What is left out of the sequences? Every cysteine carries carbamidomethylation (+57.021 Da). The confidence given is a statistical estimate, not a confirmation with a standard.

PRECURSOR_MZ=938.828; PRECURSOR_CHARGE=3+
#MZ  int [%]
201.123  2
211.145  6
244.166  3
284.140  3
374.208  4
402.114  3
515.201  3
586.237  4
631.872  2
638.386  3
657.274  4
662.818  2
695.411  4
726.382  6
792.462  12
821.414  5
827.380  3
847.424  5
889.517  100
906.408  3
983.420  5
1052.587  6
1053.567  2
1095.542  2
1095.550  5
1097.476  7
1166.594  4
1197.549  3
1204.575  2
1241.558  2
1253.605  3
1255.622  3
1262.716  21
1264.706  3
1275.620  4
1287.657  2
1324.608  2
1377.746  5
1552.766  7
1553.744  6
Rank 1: AGLGKPSDPSNAASALDPLYPPGPPISPK (prob. 0.90)
Formula: C127H200N32O40
Monoisotopic mass: 2813.4600 Da
Matched intensity: 70%
Cleavages seen: 12 of 28
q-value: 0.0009
From protein: Titin isoform X1 (ttn.1, A0AC58GHJ4)
Residues: 13890-13918
Order taken from the database: A1-D8, P9-A12, A15-L16, P18-L19, P24-S27, P28-K29
Fragment ions: internal IS 201.123, internal PL 211.145, y2 244.166, internal PLY 374.208, y12^2 631.872, y6 638.386, y7 695.411, b8 726.382, y8 792.462, y9 889.517, y10 1052.587, b12 1095.542, b13 1166.594, b14 1253.605, y12 1262.716, y13 1377.746, b17 1552.766

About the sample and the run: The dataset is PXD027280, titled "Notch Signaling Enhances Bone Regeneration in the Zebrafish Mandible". Taxon: Danio rerio. Conditions of this sample: material: regenerating mandible tissue. Digestion was done with trypsin. The data come from Q Exactive HF. Peaks come from MaxQuant's processed lists, in which most multiply charged fragments are given as 1+.